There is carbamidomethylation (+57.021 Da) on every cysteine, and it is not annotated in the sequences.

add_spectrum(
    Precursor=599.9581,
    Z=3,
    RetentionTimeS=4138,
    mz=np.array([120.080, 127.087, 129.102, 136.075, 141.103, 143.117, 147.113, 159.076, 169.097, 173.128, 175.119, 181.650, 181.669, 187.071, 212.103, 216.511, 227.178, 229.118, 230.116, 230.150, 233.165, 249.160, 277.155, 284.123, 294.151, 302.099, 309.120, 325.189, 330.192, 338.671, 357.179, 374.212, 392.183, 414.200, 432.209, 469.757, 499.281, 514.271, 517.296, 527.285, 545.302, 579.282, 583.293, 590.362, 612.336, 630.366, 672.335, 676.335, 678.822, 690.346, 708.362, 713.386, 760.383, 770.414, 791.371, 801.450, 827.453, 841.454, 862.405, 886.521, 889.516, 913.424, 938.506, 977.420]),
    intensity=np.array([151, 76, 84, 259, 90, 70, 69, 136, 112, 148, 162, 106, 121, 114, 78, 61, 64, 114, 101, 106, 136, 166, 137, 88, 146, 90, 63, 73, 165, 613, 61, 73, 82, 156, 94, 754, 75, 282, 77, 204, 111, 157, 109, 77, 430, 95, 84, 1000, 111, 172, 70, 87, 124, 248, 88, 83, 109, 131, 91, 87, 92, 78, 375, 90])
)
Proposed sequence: TTQTIYIDADPGEVM(ox)K
ID confidence: almost certain
Modifications: oxidation on M15; Chemical formula: C77H124N18O29S; Mass error: +1.2 ppm; Source protein: Conserved protein TB16.3 (TB16.3, O53519); Precursor neutral mass: 1796.852 Da; Stretches of unproven order: T1-T4, G12-V14
Peaks accounted for: y1-H2O at 129.102 | Imm-Y at 136.075 | y1 at 147.113 | y2-CH4SO at 230.150 | ADP internal at 284.123 | y2 at 294.151 | DAD internal at 302.099 | y6++ at 338.671 | YID internal at 392.183 | b4-H2O at 414.200 | b4 at 432.209 | b5-H2O at 527.285 | b5 at 545.302 | y5 at 579.282 | y6-CH4SO at 612.336 | y6 at 676.335 | b6-H2O at 690.346 | b6 at 708.362 | y7 at 791.371 | y8 at 862.405 | y9-CH4SO at 913.424 | y9 at 977.420

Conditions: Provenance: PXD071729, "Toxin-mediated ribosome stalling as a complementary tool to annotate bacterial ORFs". This sample is of Mycobacterium tuberculosis H37Rv origin. Proteolysis: trypsin. MS instrument: Orbitrap Eclipse.